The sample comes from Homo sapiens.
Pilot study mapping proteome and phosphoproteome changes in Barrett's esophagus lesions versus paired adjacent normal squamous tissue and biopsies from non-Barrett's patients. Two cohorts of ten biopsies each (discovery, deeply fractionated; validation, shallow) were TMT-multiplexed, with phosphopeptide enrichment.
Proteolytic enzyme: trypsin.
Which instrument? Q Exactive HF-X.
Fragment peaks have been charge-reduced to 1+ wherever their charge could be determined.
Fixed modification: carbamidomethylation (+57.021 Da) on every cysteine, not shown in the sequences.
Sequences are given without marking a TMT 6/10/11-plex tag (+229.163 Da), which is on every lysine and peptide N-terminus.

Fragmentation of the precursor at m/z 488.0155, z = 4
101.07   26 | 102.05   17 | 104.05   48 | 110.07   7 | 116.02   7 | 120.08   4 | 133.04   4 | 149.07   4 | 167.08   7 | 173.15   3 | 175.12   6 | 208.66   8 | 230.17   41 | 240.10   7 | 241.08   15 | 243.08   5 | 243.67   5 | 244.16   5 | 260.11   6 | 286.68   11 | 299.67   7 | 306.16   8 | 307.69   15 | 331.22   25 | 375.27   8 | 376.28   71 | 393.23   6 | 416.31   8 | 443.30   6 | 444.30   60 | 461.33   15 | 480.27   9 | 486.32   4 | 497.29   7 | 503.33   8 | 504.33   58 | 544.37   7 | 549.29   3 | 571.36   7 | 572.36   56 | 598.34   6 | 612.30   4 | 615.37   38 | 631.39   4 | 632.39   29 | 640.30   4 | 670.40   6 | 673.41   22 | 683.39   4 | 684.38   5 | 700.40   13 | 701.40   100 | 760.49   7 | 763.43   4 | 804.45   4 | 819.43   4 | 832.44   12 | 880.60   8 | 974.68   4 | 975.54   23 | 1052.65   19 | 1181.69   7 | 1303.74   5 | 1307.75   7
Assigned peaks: y_1 (376.28), y_3 (880.60), y_5 (1052.65), y_6 (1181.69), b_1 (393.23), b_2 (480.27), b_3 (640.30), a_3 (612.30), Imm-Q (101.07), Imm-E (102.05), Imm-F (120.08), Imm-C(cam) (133.04), cleaved tag (230.17)
Likeliest peptide: YSCQEGDKFK
Estimated probability: 90%
Other contenders: n/a
Mods: only the fixed ones
Calculated mass: 1948.0333 Da
Intensity explained: 23%
Cleavages seen: 7 of 9
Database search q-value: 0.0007
Protein match: Protein S100-A2 (S100A2, P29034)
Position in protein: 20-29
Species: Homo sapiens